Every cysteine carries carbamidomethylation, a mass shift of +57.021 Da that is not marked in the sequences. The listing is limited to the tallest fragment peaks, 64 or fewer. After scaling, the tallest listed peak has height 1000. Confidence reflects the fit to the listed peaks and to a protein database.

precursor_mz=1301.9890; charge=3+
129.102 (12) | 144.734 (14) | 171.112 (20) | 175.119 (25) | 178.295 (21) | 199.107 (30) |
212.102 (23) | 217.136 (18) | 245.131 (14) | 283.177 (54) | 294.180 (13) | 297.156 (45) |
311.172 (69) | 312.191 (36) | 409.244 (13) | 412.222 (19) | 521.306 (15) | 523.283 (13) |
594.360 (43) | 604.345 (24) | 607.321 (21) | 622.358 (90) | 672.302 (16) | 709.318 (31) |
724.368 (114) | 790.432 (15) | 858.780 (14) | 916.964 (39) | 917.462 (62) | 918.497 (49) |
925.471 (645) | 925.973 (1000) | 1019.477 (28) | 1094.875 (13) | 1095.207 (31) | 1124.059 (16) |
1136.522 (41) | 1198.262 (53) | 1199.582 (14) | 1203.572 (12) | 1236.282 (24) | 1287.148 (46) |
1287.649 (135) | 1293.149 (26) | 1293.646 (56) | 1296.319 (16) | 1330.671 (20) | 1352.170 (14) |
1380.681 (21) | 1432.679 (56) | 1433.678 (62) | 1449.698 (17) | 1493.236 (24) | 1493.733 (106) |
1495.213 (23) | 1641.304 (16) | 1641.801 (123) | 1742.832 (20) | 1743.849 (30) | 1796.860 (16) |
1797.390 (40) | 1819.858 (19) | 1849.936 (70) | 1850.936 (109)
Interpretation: TPLPGGVPAQPEGEPPGLFPDPPYPYRYPAAAAAN[Deamidated]TAR
Estimated confidence: less likely, 15%
Alternative assignments: TPLPGGVPAQPEGEPPGLFPDPPYPYRYPAAAAANTAR picked at isotope +1 (less likely, 10%)
Identified fragments under the best match:
* 171.112 = a2+
* 175.119 = y1+
* 199.107 = b2+
* 212.102 = int PGG
* 245.131 = int FP
* 294.180 = b3-H2O+
* 297.156 = int PAQ
* 311.172 = int PGGV
* 312.191 = b3+
* 409.244 = b4+
* 521.306 = int PLPGGV
* 523.283 = b6+
* 594.360 = a7+
* 604.345 = b7-H2O+
* 622.358 = b7+
* 790.432 = b9+
* 916.964 = y17-H2O++
* 917.462 = y17-NH3++
* 918.497 = b10+
* 925.973 = y17++
* 1198.262 = y35+++
* 1287.649 = y24++
* 1296.319 = precursor-NH3+++
* 1330.671 = b14+
* 1352.170 = y25++
* 1380.681 = y26++
* 1493.733 = y14+
* 1641.801 = y31++
* 1796.860 = y35++
* 1850.936 = y17+

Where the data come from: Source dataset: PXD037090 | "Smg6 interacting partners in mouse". This one is from Mus musculus. The sample: material: chromatoid body from testis; genotype: Smg6 germ-cell conditional knockout (Ngn3-Cre); extract: DDX4 immunoprecipitation (chromatoid body isolation). Proteins were proteolysed with trypsin. Note that the data were acquired on LTQ Orbitrap Elite with HCD fragmentation.